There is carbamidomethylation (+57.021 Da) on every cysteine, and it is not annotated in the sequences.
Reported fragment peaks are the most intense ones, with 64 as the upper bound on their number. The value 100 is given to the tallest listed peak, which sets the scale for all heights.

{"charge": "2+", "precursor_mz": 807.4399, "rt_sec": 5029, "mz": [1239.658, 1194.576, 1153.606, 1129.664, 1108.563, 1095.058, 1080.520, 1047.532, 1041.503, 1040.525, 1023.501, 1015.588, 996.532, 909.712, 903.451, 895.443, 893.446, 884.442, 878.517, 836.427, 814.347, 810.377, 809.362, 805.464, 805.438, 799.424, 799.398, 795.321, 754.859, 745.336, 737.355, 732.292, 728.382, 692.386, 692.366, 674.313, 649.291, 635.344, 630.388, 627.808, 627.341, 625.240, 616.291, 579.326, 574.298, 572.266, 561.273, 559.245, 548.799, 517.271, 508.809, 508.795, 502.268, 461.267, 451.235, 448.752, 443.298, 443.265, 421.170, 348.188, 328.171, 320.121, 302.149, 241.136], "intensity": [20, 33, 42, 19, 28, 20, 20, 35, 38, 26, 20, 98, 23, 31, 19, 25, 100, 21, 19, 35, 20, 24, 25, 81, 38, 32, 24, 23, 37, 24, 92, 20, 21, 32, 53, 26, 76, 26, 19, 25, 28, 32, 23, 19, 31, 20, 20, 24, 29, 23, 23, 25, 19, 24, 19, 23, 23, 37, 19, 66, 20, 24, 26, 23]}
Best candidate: SLFILFGVYGDVQR
Probability correct: 99%
Alternative assignments: none in contention
PTMs: none; Calculated monoisotopic mass: 1612.8613 Da; Mass error: +2.4 ppm; Species: Homo sapiens; Neutral mass: 1612.865 Da; Specificity: one end was not made by the enzyme
Explained peaks: y4+ (517.27) | y5+ (574.30) | y6+ (737.36) | y7+ (836.43) | y8+ (893.45) | y9+ (1040.53) | y10+ (1153.61) | b3+ (348.19) | b4+ (461.27) | y9-NH3+ (1023.50) | b4-H2O+ (443.27)

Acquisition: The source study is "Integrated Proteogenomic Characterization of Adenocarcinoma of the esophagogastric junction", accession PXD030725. Sample: Homo sapiens. Recorded for this sample: material: esophagogastric junction tissue. The proteins underwent trypsin digestion. For these measurements the instrument was autoflex.